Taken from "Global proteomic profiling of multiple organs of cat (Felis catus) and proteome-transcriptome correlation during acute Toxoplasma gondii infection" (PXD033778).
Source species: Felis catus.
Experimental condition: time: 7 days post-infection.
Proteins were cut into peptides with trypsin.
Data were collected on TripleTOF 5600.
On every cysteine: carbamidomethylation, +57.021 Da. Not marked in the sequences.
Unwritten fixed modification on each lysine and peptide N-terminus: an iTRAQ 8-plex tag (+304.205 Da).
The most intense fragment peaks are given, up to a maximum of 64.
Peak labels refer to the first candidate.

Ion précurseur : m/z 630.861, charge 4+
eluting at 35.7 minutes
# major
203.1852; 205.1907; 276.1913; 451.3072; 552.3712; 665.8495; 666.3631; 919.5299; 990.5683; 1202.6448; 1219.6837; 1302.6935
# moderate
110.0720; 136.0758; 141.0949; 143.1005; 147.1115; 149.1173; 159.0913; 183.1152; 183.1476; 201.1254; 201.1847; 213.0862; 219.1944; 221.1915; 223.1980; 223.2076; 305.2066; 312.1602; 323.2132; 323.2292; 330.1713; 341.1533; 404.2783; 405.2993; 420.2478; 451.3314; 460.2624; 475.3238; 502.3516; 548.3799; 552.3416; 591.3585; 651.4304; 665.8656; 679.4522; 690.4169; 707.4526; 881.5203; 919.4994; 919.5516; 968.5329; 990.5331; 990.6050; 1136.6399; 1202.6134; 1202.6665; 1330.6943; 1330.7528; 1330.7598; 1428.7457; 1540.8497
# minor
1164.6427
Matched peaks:
552.3712 → y2
651.4304 → y3
881.5203 → y5
707.4526 → b3
919.5299 → b5
460.2624 → b5++
990.5683 → b6
1202.6448 → b8
1330.6943 → b9
665.8495 → b9++
1540.8497 → b11
591.3585 → b2-NH3
690.4169 → b3-NH3
679.4522 → a3
Best match: FRVPDAPDQPIVTEVTK (confidence 99%)
Modified residues: only the fixed ones | Calculated mass: 2519.4209 Da | Intensity explained: 31% | Cleavages seen: 9 of 16 | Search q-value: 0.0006 | Organism: Felis catus | Observed mass: 2519.415 Da